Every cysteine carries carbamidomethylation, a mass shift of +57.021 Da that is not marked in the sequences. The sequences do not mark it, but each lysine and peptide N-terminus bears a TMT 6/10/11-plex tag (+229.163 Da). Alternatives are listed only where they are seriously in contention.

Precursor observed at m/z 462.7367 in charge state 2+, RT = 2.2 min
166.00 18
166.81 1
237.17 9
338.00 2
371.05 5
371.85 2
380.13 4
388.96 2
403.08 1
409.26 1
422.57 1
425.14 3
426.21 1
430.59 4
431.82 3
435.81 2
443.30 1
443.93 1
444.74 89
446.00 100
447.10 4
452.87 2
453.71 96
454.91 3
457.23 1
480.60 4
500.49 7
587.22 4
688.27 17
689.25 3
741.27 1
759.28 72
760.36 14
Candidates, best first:
  AAQSTAM(+15.99) (0.99)
Formula: C34[13C]4H66N9[15N]O14S | Precursor mass error: +0.4 ppm | Matched intensity: 50% | Cleavages seen: 4 of 6 | Neutral mass: 923.459 Da | Specificity: one end was not made by the enzyme | Stretches of unproven order: A1-Q3
Fragment assignments: 166.00 is y1, 237.17 is y2, 338.00 is y3, 425.14 is y4, 587.22 is b4, 688.27 is b5, 759.28 is b6, 741.27 is b6-18, 453.71 is prec-18^2+, 689.25 is b5 M+1, 760.36 is b6 M+1

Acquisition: The study covers Homo sapiens and Mus musculus. Sample conditions: material: hippocampus; tmt channels: Ubqln2 knockout and wild type littermates mixed; method: TMT10-plex SPS-MS3, Orbitrap Fusion; fraction: 8. Peptides were generated by digestion with trypsin. The method of fragmentation was CID. Low-resolution MS/MS; allow 0.5 m/z on fragment masses.